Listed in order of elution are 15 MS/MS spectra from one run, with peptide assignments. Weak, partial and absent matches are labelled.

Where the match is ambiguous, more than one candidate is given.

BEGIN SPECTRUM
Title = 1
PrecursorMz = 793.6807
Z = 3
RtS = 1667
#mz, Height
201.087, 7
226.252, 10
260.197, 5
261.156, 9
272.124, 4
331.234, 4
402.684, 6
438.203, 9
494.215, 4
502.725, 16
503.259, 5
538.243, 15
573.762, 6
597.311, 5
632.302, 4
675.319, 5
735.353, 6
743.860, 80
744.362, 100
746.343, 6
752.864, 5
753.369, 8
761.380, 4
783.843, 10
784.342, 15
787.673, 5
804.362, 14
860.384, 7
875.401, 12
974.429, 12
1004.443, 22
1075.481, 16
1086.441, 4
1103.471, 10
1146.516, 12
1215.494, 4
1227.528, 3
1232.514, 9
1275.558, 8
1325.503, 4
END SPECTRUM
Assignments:
int. EA	201.087
y2	261.156
int. AEA	272.124
b6 2+	402.684
b7 2+	438.203
b8-NH3 2+	494.215
b8 2+	502.725
y4	503.259
b9 2+	538.243
b10 2+	573.762
y5	632.302
b5	675.319
y6	746.343
precursor-NH3 3+	787.673
b6	804.362
y7	860.384
b7	875.401
y8	974.429
b8	1004.443
b9	1075.481
y9-NH3	1086.441
y9	1103.471
b10	1146.516
y10-NH3	1215.494
y10	1232.514
b11	1275.558
Call: RFNEQEAEAAEENNNENQNK selected as M+1, probability 99%
Bonds covered: 13 of 19 | Neutral mass: 2378.020 Da (M+1 peak)

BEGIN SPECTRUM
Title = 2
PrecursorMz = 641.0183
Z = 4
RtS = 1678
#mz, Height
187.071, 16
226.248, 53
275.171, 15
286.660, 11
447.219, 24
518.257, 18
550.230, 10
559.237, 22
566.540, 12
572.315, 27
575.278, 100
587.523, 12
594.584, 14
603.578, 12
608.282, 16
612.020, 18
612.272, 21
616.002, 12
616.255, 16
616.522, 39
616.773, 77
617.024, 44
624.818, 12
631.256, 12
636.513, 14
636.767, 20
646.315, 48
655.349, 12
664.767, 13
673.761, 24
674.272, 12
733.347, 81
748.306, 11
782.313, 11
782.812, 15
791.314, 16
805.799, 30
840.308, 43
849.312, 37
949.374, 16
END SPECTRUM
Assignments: no ion series assigned
Call: none found
Neutral mass: 2560.044 Da

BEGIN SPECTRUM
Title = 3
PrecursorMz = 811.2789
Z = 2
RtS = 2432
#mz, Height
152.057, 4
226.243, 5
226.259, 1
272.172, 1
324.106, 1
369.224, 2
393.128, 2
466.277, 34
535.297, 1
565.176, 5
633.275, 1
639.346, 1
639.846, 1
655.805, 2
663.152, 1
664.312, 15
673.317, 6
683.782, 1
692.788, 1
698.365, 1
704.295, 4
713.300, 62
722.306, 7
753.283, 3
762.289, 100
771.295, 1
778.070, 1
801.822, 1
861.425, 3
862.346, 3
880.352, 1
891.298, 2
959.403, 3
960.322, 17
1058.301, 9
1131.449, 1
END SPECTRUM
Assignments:
y2	272.172
b2	324.106
y3	369.224
b3-H3PO4	393.128
y4	466.277
y5-H3PO4	535.297
b5-H3PO4	565.176
y5	633.275
b5	663.152
y6-H3PO4	698.365
precursor-H3PO4 2+	762.289
y7-H3PO4	861.425
b7-H3PO4	891.298
y7	959.403
b8-H3PO4	1058.301
y9	1131.449
Call: S(+79.97)RS(+79.97)GDYYS(+79.97)PPPR, probability 98%
Bonds covered: 7 of 11 | Neutral mass: 1620.543 Da

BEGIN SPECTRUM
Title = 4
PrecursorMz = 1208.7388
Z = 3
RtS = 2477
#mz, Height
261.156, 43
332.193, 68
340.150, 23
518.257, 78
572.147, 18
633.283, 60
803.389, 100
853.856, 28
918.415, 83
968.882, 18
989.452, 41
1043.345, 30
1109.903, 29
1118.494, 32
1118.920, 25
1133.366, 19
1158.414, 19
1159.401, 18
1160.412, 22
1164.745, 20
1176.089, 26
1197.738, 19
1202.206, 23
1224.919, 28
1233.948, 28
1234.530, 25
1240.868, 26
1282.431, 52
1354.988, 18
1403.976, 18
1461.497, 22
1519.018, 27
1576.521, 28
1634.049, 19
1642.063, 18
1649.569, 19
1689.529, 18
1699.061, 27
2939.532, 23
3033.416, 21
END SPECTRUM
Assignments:
y3	261.156
y4	332.193
b3-H2O	340.150
y6	518.257
y7	633.283
y9	803.389
y17 2+	853.856
y10	918.415
y19 2+	968.882
y11	989.452
b9-H2O	1043.345
y21 2+	1109.903
y12	1118.494
precursor-H3PO4 3+	1176.089
y23 2+	1224.919
y24 2+	1282.431
y26-H3PO4 2+	1354.988
y26 2+	1403.976
y27 2+	1461.497
y28 2+	1519.018
y29 2+	1576.521
y31-H3PO4 2+	1649.569
y31-H2O 2+	1689.529
Call: EVEDDDDNEDDDS(+79.97)DDDDKDDDEADGLDGEAGGK, probability 99%
Bonds covered: 17 of 32 | Species: Arabidopsis thaliana | Neutral mass: 3623.195 Da | Cleavage: one end was not made by the enzyme

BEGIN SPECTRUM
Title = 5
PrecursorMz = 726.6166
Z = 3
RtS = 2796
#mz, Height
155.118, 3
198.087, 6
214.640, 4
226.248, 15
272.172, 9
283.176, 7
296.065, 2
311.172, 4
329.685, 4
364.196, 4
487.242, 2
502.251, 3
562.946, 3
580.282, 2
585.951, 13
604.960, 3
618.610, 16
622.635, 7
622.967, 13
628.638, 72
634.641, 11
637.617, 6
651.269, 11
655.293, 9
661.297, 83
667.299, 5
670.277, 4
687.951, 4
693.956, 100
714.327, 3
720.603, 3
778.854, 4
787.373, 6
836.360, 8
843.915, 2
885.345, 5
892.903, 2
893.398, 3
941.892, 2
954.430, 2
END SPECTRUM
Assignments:
b3-H3PO4	198.087
y3 2+	214.640
y2	272.172
b3	296.065
b4-H3PO4	311.172
y5 2+	329.685
y6-H3PO4 2+	364.196
y8-H3PO4 2+	502.251
precursor-H3PO4 3+	693.956
y11-H3PO4 2+	714.327
precursor-H2O 3+	720.603
y12-H3PO4 2+	778.854
y13-H3PO4 2+	836.360
y13 2+	885.345
y14-H3PO4 2+	892.903
y14-H3PO4 2+ isotope	893.398
y14 2+	941.892
Call: AGS(+79.97)IDETRS(+79.97)FES(+79.97)TERPR, probability 65% / AGS(+79.97)IDET(+79.97)RSFES(+79.97)TERPR, probability 25%
Neutral mass: 2176.828 Da

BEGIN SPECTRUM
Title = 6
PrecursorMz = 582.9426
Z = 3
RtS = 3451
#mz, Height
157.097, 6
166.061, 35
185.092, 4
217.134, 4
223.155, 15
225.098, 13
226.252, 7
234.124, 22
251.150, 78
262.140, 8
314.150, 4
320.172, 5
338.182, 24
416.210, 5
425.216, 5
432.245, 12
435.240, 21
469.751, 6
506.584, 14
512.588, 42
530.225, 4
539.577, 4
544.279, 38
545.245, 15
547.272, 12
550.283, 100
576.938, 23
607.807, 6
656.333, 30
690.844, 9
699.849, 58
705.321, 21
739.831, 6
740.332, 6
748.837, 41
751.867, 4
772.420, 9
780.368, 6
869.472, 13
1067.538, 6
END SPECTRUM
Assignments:
int. SP-CO	157.097
int. SP	185.092
a2	223.155
int. HS	225.098
b2	251.150
y2	262.140
b3-H2O	320.172
b3	338.182
y4	432.245
y9-H3PO4 2+	469.751
y14 3+	545.245
y5	547.272
precursor-H3PO4 3+	550.283
precursor-H2O 3+	576.938
y11-H3PO4 2+	607.807
y12-H3PO4 2+	656.333
y13-H3PO4 2+	699.849
y12 2+	705.321
y13-H2O 2+	739.831
y13-H2O 2+ isotope	740.332
y13 2+	748.837
b14-H3PO4 2+	751.867
y7	772.420
b7-H3PO4	780.368
y8	869.472
y10-H3PO4	1067.538
Call: IHSPFES(+79.97)PPKN(+0.98)GLDK, probability 65%
Neutral mass: 1745.806 Da

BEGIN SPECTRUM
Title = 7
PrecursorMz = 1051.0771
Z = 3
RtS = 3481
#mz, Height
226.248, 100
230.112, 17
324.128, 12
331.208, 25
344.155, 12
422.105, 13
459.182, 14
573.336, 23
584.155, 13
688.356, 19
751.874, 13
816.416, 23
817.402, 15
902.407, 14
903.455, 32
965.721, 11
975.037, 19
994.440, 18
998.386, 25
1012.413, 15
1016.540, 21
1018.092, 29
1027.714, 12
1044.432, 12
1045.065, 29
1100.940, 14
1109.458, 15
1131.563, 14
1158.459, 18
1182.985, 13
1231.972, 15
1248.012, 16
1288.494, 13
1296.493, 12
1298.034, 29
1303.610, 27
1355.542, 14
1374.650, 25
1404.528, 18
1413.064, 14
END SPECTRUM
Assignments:
b3	230.112
y3	331.208
b4	344.155
b5	459.182
y5	573.336
y6	688.356
y14 2+	751.874
y7	816.416
y17 2+	902.407
y8	903.455
y19-H2O 2+	994.440
y27 3+	998.386
y9	1016.540
precursor-H2O 3+	1045.065
y21-H2O 2+	1109.458
y10	1131.563
y22-H2O 2+	1182.985
y23-NH3 2+	1248.012
y24-H3PO4 2+	1298.034
y12	1303.610
y25-H3PO4 2+	1355.542
y13	1374.650
y25 2+	1404.528
Call: SAANDT(+79.97)EM(+15.99)DDDSGN(+0.98)EKAGDDLSQDEIGVR, probability 80% / SAANDTEM(+15.99)DDDS(+79.97)GNEKAGDDLSQDEIGVR selected as M+1, probability 5%
Neutral mass: 3150.209 Da

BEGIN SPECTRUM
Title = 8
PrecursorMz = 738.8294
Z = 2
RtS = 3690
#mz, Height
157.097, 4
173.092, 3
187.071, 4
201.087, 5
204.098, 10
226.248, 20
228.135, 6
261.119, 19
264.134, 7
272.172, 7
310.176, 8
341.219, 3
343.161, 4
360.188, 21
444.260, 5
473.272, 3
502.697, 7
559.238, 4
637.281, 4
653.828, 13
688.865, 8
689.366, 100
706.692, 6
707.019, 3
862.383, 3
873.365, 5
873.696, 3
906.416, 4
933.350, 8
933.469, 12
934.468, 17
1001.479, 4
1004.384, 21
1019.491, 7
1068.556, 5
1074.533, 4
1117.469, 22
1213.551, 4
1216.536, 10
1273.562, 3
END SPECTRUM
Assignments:
b2	187.071
y2	261.119
int. LVQ	341.219
y3-NH3	343.161
y3	360.188
y4	473.272
b9 2+	502.697
b5	559.238
y11-NH3 2+	637.281
b9	1004.384
b10	1117.469
b11	1216.536
y11-NH3	1273.562
Call: EGRTDESNDLVQN, probability 75%
Neutral mass: 1475.644 Da

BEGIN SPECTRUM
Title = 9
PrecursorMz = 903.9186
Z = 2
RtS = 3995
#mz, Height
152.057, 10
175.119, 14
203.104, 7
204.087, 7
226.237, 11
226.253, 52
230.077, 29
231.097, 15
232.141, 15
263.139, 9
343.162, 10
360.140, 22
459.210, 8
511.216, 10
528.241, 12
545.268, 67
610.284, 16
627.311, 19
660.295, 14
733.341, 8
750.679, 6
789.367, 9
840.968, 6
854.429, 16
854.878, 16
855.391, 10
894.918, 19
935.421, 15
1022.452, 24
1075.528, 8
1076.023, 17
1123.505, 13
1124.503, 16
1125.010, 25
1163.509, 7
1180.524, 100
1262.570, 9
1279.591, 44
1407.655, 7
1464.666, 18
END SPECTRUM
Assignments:
y1	175.119
b2	230.077
y2	232.141
b3	343.162
y8-H2O 2+	459.210
b5-NH3	511.216
b5	528.241
y5	545.268
b6-NH3	610.284
b6	627.311
y6	660.295
b9-NH3	855.391
precursor-H2O 2+	894.918
y8	935.421
y9	1022.452
y10	1123.505
y10 isotope	1124.503
y11	1180.524
b12	1262.570
y12	1279.591
y13	1407.655
y14	1464.666
Call: NN(+0.98)LGQVGTSFQDPSEGR, probability 85% / N(+0.98)NLGQVGTSFQDPSEGR, probability 10%
Bonds covered: 12 of 16 | Neutral mass: 1805.823 Da

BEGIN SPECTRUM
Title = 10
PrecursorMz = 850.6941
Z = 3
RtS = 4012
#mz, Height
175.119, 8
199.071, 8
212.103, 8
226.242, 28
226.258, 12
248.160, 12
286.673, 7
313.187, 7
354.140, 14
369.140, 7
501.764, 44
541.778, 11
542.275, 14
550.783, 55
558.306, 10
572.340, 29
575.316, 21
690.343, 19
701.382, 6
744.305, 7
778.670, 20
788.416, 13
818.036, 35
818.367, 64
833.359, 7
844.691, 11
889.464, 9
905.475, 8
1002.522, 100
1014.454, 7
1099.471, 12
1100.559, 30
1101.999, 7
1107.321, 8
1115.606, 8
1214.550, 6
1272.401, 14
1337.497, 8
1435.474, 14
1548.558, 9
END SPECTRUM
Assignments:
y1	175.119
b2-H2O	199.071
int. PSK	313.187
b3	354.140
y9 2+	501.764
y10 2+	558.306
y5	575.316
y6	690.343
y20 3+	778.670
precursor-H3PO4 3+	818.036
precursor-H3PO4 3+ isotope	818.367
precursor-H2O 3+	844.691
y8	905.475
y9	1002.522
b10-H2O	1107.321
y10	1115.606
b11	1272.401
b12-H3PO4	1337.497
b12	1435.474
b13	1548.558
Call: SEHADS(+79.97)DSDTFYIPSKN(+0.98)ASIER, probability 75%
Neutral mass: 2549.060 Da

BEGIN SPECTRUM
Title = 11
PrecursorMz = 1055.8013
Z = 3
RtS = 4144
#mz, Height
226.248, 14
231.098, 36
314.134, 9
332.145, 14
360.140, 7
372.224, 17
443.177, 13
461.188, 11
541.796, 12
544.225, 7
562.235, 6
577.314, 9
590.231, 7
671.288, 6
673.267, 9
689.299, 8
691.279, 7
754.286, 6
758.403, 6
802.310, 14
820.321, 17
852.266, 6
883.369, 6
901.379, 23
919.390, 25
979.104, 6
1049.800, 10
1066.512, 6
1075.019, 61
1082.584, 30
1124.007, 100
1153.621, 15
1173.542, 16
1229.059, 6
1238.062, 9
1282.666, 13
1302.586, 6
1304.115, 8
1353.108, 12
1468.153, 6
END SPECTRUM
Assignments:
b2	231.098
b3-H2O	314.134
b3	332.145
int. ETE	360.140
y3	372.224
b4-H2O	443.177
b4	461.188
y9 2+	541.796
b5-H2O	544.225
b5	562.235
y10 2+	577.314
b6-H2O	673.267
b6	691.279
y6	758.403
b7-H2O	802.310
b7	820.321
b8-H2O	901.379
b8	919.390
y25 3+	979.104
precursor-H2O 3+	1049.800
y19-H3PO4 2+	1075.019
y9	1082.584
y19 2+	1124.007
y10	1153.621
y20 2+	1173.542
y21-H2O 2+	1229.059
y21 2+	1238.062
y11	1282.666
y22 2+	1302.586
y23-H3PO4 2+	1304.115
y23 2+	1353.108
y25 2+	1468.153
Call: TETETEEVPEAS(+79.97)EEEIEAPVQEEKPQK, probability 90%
Bonds covered: 12 of 26 | Neutral mass: 3164.382 Da | Cleavage: one end was not made by the enzyme

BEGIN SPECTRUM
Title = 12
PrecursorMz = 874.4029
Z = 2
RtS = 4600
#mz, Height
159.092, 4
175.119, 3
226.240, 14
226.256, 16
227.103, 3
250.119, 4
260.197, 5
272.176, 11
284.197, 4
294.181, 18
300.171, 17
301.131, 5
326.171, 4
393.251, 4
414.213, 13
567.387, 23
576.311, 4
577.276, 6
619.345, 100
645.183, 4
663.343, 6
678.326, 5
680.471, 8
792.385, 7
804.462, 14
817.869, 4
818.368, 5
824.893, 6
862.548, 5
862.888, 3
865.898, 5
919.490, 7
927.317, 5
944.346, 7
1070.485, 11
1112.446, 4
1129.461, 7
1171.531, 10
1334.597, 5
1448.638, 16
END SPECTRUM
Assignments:
imm. W	159.092
int. PE	227.103
a2	272.176
y2	294.181
b2	300.171
int. WN	301.131
int. PEV	326.171
y3	393.251
b3	414.213
b4	577.276
y5	619.345
b5	678.326
y7	804.462
y13 2+	817.869
y13 2+ isotope	818.368
precursor-NH3 2+	865.898
y8	919.490
b7-NH3	927.317
b7	944.346
y9	1070.485
b9-NH3	1112.446
b9	1129.461
y10	1171.531
y11	1334.597
y12	1448.638
Call: IWNYTC(+47.98)DGKPEVFK, probability 90%
Bonds covered: 10 of 13 | Neutral mass: 1746.791 Da

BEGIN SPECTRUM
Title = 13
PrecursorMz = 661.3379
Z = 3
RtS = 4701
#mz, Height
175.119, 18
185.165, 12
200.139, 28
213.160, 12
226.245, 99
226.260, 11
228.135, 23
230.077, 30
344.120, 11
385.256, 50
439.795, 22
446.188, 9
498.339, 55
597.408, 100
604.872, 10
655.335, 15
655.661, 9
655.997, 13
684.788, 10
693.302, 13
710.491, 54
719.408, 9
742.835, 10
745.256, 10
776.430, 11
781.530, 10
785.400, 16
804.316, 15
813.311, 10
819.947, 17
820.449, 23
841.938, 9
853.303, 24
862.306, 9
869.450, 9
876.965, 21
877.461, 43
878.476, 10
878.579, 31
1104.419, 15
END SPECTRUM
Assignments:
y1	175.119
int. LV-CO	185.165
int. LV	213.160
b2	230.077
b3	344.120
y3	385.256
y8 2+	439.795
int. N(+0.98)SKD	446.188
y4	498.339
y5	597.408
y11 2+	604.872
precursor-H2O 3+	655.335
precursor-NH3 3+	655.661
precursor-NH3 3+ isotope	655.997
b13-NH3 2+	684.788
b13 2+	693.302
y6	710.491
y13 2+	719.408
b14 2+	742.835
y14 2+	776.430
y7	781.530
y15 2+	819.947
y15 2+ isotope	820.449
y16 2+	876.965
y16 2+ isotope	877.461
y8	878.579
b10	1104.419
Call: DNNSNNN(+0.98)SKDPALVIPLR, probability 50% / DNNSNN(+0.98)NSKDPALVIPLR, probability 40%
Neutral mass: 1980.992 Da

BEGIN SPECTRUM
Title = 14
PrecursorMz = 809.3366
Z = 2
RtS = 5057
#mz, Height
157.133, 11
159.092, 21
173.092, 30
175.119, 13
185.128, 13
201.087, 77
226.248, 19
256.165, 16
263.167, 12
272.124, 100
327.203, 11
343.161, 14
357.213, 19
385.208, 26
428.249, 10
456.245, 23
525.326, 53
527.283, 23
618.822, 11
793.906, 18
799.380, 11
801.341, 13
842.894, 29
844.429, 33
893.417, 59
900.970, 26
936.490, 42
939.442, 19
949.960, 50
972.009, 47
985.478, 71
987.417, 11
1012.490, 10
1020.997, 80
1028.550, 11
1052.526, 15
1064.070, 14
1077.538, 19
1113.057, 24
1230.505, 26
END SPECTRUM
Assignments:
imm. W	159.092
y7	801.341
y8	987.417
y11	1230.505
Call: NSWGGEWGDN(+0.98)GYFK, probability 30%
Neutral mass: 1616.659 Da

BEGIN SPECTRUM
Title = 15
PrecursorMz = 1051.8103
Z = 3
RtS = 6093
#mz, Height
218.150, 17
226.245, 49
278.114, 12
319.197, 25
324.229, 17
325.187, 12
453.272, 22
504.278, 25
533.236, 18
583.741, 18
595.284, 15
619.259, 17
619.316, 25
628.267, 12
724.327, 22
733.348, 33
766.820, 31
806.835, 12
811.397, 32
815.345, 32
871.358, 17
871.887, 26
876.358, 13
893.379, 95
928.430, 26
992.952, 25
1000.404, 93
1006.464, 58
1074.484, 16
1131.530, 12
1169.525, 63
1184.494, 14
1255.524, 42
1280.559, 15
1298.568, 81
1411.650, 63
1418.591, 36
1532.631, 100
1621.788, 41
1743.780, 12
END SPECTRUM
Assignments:
y2	218.150
int. YN	278.114
y3	319.197
int. PII	324.229
int. NPI	325.187
int. PIIE	453.272
y5	504.278
int. PSAYN	533.236
b10-H2O 2+	583.741
b5	595.284
b11-H2O 2+	619.259
b11 2+	628.267
b6	724.327
y7	733.348
b13 2+	766.820
b14-NH3 2+	806.835
y14 2+	811.397
b14 2+	815.345
b7	871.358
b15 2+	871.887
y8-NH3	876.358
y8	893.379
b16 2+	928.430
b17 2+	992.952
b8	1000.404
y9	1006.464
b18 2+	1074.484
y10	1169.525
b10	1184.494
b11	1255.524
y11-H2O	1280.559
y11	1298.568
y12	1411.650
b12	1418.591
b13	1532.631
y14	1621.788
Call: HQDTLEM(+15.99)EPSAYNPIIEYLC(+57.02)NN(+0.98)GQTAK, probability 98%
Bonds covered: 18 of 26 | Neutral mass: 3152.409 Da

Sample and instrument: The material is from Arabidopsis thaliana. Sample conditions: strain: Col-0; genotype: wild type; material: root; treatment: abscisic acid (ABA); dose: 50 µM; time: 0 min; extract: phosphopeptide enrichment (HAMMOC). Digest: trypsin. The spectra come from Q Exactive, and fragmentation was by HCD.